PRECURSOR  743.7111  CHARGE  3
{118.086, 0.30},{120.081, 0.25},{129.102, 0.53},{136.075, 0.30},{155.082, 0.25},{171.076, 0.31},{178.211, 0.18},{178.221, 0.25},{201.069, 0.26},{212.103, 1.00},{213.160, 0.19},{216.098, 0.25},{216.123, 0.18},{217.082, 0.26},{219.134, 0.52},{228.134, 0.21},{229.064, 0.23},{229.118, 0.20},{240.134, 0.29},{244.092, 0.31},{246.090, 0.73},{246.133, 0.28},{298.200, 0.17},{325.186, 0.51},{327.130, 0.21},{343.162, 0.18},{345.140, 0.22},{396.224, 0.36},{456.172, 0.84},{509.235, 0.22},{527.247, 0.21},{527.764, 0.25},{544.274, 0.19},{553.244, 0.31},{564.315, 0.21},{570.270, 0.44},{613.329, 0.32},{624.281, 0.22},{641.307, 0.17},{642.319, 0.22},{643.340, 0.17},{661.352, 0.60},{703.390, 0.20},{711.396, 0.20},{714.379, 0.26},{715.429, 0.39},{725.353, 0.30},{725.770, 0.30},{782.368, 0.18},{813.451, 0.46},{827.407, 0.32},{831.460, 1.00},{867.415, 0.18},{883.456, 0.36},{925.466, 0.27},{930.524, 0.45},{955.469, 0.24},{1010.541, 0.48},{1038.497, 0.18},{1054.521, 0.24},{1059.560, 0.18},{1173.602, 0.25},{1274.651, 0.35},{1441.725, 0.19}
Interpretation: MNPNIASVQTNEVGLKQADTV (prob. 99%)
Mods: none
Intensity explained: 42%
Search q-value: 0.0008
Observed mass: 2228.111 Da
Matched peaks: y1 118.086; y2 219.134; b2-NH3 229.064; b2 246.090; int PNI 325.186; int TNE-H2O 327.130; int NEV 343.162; int TNE 345.140; int PNIA 396.224; b5-NH3 553.244; b5 570.270; b6-NH3 624.281; b6 641.307; y6-H2O 643.340; y6 661.352; y8-H2O 813.451; b8 827.407; y8 831.460; y9 930.524; b9 955.469; b10-H2O 1038.497; y10 1059.560; y11 1173.602; y12 1274.651

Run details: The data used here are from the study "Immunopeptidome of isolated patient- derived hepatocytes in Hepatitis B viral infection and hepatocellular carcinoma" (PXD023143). Taxon: Homo sapiens. The study maps HLA class I peptides presented by primary hepatocytes isolated from liver tissue of patients with HBV infection and/or hepatocellular carcinoma, to find HBV-derived and tumour-associated antigen peptides for immunotherapy. Hepatocytes from tumour-free and tumour tissues were isolated without perfusion, HLA-I complexes were immunoprecipitated, and the eluted peptides were identified by LC-MS/MS. Experimental condition: extract: HLA-I bound peptides (immunoprecipitation). The peptides went into the measurement without being digested by a protease. These are HCD spectra acquired on Orbitrap Fusion Lumos.